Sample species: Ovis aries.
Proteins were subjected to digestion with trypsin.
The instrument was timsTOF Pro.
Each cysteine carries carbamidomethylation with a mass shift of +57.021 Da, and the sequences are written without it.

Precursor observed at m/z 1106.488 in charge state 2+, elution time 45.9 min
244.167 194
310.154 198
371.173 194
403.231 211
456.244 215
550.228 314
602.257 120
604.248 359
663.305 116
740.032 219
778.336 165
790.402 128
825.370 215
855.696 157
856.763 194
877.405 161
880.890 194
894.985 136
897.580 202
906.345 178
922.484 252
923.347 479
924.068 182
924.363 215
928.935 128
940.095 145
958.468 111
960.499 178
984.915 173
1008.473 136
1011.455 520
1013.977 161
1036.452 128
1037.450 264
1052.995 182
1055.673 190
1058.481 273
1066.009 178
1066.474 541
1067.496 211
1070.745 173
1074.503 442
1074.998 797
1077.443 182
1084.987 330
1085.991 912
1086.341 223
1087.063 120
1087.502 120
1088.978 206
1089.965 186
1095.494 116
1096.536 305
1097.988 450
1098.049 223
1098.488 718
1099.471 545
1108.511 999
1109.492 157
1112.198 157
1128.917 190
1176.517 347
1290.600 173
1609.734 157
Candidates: no confident match
Measured neutral mass: 2210.961 Da